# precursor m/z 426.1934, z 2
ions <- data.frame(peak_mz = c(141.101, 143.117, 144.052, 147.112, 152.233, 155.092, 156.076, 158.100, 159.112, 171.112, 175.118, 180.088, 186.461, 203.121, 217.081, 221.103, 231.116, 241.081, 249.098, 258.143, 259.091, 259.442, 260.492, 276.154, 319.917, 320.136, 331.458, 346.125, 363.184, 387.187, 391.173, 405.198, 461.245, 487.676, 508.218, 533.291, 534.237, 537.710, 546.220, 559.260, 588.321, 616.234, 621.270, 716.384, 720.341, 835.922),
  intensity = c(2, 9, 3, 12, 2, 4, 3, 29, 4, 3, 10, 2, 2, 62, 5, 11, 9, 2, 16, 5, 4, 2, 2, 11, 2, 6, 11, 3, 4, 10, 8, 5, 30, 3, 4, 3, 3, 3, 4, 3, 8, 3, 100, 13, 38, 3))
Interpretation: MVSEEEK
Match probability: 0.99
PTMs: none; Elemental formula: C34H58N8O15S; Mass error: -2.3 ppm; Share of listed intensity explained: 56%; Backbone bonds with an ion: 6 of 6; Neutral mass: 850.372 Da; Order not fixed by the main ion series: none
Annotation: y1 = 147.112, y2 = 276.154, y3 = 405.198, y4 = 534.237, y5 = 621.270, y6 = 720.341, b2 = 231.116, y2-H2O = 258.143, y3-H2O = 387.187, a2 = 203.121, int(SE) = 217.081, int(EE-H2O) = 241.081, int(EE) = 259.091, int(SEE) = 346.125

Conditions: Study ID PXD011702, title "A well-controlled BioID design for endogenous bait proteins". Sample organism: Homo sapiens. The study develops a BioID proximity-labelling design for endogenous p53 in which a T2A-BirA* module is knocked into the TP53 locus and a base editor converts T2A cleavage into a p53-BirA* fusion, giving isogenic control and bait populations. Endogenous-design samples are compared with forced overexpression of p53-BirA* and parental controls by label-free quantification after doxorubicin treatment, in biological triplicate. Proteolysis: trypsin. For these measurements the instrument was Q Exactive. Fragments with a clear isotope pattern were recalculated as singly charged ions.